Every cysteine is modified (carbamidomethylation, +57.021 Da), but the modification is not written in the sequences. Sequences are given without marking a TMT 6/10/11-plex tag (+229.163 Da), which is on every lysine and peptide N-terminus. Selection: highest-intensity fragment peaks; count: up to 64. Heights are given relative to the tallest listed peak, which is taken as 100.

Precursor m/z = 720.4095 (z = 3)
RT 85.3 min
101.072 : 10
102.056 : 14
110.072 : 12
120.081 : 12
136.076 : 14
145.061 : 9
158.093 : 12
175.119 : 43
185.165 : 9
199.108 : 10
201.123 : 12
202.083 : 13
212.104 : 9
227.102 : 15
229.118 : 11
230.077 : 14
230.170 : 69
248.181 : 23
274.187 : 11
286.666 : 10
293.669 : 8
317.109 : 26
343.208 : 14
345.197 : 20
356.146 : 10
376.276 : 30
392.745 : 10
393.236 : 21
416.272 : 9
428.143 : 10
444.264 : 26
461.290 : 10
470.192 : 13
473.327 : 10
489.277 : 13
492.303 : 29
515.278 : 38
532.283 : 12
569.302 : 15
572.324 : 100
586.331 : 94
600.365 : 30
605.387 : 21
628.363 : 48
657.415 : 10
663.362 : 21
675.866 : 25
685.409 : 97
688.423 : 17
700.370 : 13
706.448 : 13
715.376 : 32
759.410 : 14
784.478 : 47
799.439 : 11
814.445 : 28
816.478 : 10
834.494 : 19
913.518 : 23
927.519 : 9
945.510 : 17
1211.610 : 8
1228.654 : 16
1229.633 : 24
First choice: YVLTQPPSVSVNLGQTAR
Probability correct: 99%
Competing matches: n/a
Molecular formula: C93[13C]4H160N25[15N]O29 | Precursor error: +5.4 ppm | Intensity explained: 24% | Bonds covered: 9 of 17 | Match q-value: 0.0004 | Order not fixed by the main ion series: T4-Q5, P7-V9, S10-V11, N12-L13, G14-A17
Peak identities:
101.072 : 10 (immonium Q)
102.056 : 14 (unassigned)
110.072 : 12 (unassigned)
120.081 : 12 (unassigned)
136.076 : 14 (immonium Y)
145.061 : 9 (unassigned)
158.093 : 12 (y1-NH3)
175.119 : 43 (y1)
185.165 : 9 (unassigned)
199.108 : 10 (unassigned)
201.123 : 12 (unassigned)
202.083 : 13 (unassigned)
212.104 : 9 (unassigned)
227.102 : 15 (unassigned)
229.118 : 11 (unassigned)
230.077 : 14 (unassigned)
230.170 : 69 (intact tag)
248.181 : 23 (unassigned)
274.187 : 11 (unassigned)
286.666 : 10 (unassigned)
293.669 : 8 (unassigned)
317.109 : 26 (unassigned)
343.208 : 14 (unassigned)
345.197 : 20 (unassigned)
356.146 : 10 (unassigned)
376.276 : 30 (unassigned)
392.745 : 10 (unassigned)
393.236 : 21 (b1)
416.272 : 9 (unassigned)
428.143 : 10 (unassigned)
444.264 : 26 (unassigned)
461.290 : 10 (unassigned)
470.192 : 13 (unassigned)
473.327 : 10 (unassigned)
489.277 : 13 (unassigned)
492.303 : 29 (b2)
515.278 : 38 (unassigned)
532.283 : 12 (y5)
569.302 : 15 (unassigned)
572.324 : 100 (unassigned)
586.331 : 94 (unassigned)
600.365 : 30 (unassigned)
605.387 : 21 (b3)
628.363 : 48 (unassigned)
657.415 : 10 (unassigned)
663.362 : 21 (y13++)
675.866 : 25 (unassigned)
685.409 : 97 (unassigned)
688.423 : 17 (b4-H2O)
700.370 : 13 (unassigned)
706.448 : 13 (unassigned)
715.376 : 32 (unassigned)
759.410 : 14 (y7)
784.478 : 47 (unassigned)
799.439 : 11 (unassigned)
814.445 : 28 (unassigned)
816.478 : 10 (b5-H2O)
834.494 : 19 (b5)
913.518 : 23 (unassigned)
927.519 : 9 (unassigned)
945.510 : 17 (y9)
1211.610 : 8 (unassigned)
1228.654 : 16 (y12)
1229.633 : 24 (unassigned)

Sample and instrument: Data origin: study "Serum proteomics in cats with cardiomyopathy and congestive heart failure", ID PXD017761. The sample derives from Felis catus. The study looks for serum protein biomarkers of feline primary cardiomyopathy with congestive heart failure. Serum from cats with cardiomyopathy and congestive heart failure, cats with asymptomatic cardiomyopathy and healthy cats was compared by TMT-based quantitative proteomics. Each run is a TMT sixplex pool of five samples plus a pooled internal standard. The sample: material: serum. Digest: trypsin. The mass spectrometer was Q Exactive.